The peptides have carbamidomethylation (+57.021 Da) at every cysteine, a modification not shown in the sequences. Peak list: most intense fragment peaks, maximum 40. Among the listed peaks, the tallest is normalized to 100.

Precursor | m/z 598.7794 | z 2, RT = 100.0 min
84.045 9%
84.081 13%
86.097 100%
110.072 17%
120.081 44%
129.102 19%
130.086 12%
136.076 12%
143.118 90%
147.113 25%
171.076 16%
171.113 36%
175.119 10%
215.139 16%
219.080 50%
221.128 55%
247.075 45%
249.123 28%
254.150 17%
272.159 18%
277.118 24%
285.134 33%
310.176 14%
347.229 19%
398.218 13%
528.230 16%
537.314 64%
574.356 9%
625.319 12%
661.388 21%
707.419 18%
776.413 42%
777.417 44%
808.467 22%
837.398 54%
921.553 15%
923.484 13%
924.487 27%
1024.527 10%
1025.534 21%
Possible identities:
- DMIPDLSDYK (very strong)
Modified residues: none
Elemental formula: C52H81N11O19S
Precursor error: +1.0 ppm
Explained intensity: 33%
Backbone bonds with an ion: 5 of 9
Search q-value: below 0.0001
Residues whose order the peaks leave open: D1-M2, P4-D5, L6-D8
Ion assignments: 84.081 (imm. K-NH3) | 86.097 (imm. L/I) | 129.102 (y1-H2O) | 130.086 (y1-NH3) | 136.076 (imm. Y) | 147.113 (y1) | 219.080 (a2) | 247.075 (b2) | 310.176 (y2) | 528.230 (internal-PDLSD) | 625.319 (y5) | 837.398 (y7)

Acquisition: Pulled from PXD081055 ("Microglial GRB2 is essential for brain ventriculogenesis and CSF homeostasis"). In terms of species, the sample is from Mus musculus. The sample: material: whole brain; genotype: wild type (Grb2 fl/fl control). The peptides come from proteins digested with trypsin. Instrument: Q Exactive Plus; fragmentation: HCD.